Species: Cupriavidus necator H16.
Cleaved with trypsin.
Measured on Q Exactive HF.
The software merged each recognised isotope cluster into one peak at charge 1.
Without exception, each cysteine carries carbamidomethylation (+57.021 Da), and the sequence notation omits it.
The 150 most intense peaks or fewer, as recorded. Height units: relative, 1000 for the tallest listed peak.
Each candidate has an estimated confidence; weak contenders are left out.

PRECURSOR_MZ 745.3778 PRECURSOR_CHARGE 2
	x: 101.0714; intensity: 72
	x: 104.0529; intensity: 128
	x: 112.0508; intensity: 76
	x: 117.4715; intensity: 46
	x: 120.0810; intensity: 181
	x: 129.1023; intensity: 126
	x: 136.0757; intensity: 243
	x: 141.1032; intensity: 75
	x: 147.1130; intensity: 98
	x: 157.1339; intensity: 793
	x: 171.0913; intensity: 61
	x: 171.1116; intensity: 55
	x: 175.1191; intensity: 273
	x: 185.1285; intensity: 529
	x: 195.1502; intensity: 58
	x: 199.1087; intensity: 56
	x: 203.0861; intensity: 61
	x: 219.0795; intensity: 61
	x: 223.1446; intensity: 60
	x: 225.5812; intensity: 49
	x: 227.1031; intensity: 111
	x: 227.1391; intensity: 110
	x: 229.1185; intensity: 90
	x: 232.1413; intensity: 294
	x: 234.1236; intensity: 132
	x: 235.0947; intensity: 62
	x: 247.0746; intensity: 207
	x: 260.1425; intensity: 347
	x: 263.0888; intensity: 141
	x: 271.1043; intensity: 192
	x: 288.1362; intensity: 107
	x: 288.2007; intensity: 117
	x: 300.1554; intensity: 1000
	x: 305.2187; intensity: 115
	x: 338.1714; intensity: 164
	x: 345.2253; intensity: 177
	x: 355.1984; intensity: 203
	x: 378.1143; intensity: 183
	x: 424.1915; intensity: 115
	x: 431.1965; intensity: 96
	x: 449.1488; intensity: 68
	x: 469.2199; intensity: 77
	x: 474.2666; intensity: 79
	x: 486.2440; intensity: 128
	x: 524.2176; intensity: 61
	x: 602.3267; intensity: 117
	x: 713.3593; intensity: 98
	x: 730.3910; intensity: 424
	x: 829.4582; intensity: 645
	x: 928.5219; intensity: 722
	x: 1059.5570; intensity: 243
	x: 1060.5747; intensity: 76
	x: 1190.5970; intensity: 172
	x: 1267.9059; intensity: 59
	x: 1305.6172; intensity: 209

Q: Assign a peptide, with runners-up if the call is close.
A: ALDMMVVQQELGR
Probability correct: 0.99

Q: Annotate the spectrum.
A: b_3 = 300.1554; a_2 = 157.1339; y_8 = 928.5219; y_7 = 829.4582; b_2 = 185.1285; y_6 = 730.3910; y_2 = 232.1413; y_1 = 175.1191; y_9 = 1059.5570; y_11 = 1305.6172; DM internal = 247.0746; DMM internal = 378.1143; y_3 = 345.2253; y_10 = 1190.5970; MM internal = 263.0888; Imm-M = 104.0529; y_5 = 602.3267; y_6-NH3 = 713.3593; b_4 = 431.1965; LD internal = 229.1185; y_4 = 474.2666; Imm-Q = 101.0714; MM-CO internal = 235.0947; DM-CO internal = 219.0795; LG internal = 171.1116

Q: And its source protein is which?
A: Acyl-CoA dehydrogenase (H16_A1068, Q0KCR2), residues 68 to 80.